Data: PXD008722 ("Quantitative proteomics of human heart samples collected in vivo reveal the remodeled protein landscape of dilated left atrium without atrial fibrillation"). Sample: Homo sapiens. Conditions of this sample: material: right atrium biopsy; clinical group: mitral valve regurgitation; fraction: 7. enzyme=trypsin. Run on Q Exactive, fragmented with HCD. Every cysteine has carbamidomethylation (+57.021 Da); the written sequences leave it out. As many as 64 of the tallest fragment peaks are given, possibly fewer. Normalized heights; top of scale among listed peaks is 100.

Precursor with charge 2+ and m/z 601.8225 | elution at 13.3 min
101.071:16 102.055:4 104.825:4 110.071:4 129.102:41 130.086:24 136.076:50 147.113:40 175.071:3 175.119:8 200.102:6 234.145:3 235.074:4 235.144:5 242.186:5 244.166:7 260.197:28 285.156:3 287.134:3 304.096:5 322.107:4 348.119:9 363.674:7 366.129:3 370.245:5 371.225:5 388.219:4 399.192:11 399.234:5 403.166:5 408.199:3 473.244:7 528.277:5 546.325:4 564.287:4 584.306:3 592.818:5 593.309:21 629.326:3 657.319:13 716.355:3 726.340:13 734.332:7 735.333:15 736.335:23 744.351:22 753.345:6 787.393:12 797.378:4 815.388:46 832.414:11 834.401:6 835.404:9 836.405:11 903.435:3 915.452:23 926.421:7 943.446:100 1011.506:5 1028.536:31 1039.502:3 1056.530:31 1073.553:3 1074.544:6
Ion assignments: 147.11 y1 +K, 260.20 y2 +L, 546.33 y5 +SAQ, 399.23 b3 +RLE, 528.28 b4 +E, 657.32 b5 +E, 744.35 b6 +S, 815.39 b7 +A, 408.20 b7++, 943.45 b8 +Q, 1056.53 b9 +L, 129.10 y1-H2O, 130.09 y1-NH3, 242.19 y2-H2O, 370.25 y3-H2O, 371.23 y3-NH3, 726.34 b6-H2O, 363.67 b6-H2O++, 797.38 b7-H2O, 399.19 b7-H2O++, 926.42 b8-NH3, 1039.50 b9-NH3, 629.33 a5, 716.36 a6, 787.39 a7, 915.45 a8, 1028.54 a9, 592.82 p-H2O++, 593.31 p-NH3++, 200.10 internal AQ, 287.13 internal SAQ, 101.07 immonium Q, 102.06 immonium E
Best match: RLEEESAQLK 99%
Elemental formula: C50H87N15O19 | Intensity explained: 70% | Bonds covered: 7 of 9 | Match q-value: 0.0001 | Protein's organism: Homo sapiens | Order not shown by the fragments: R1-E3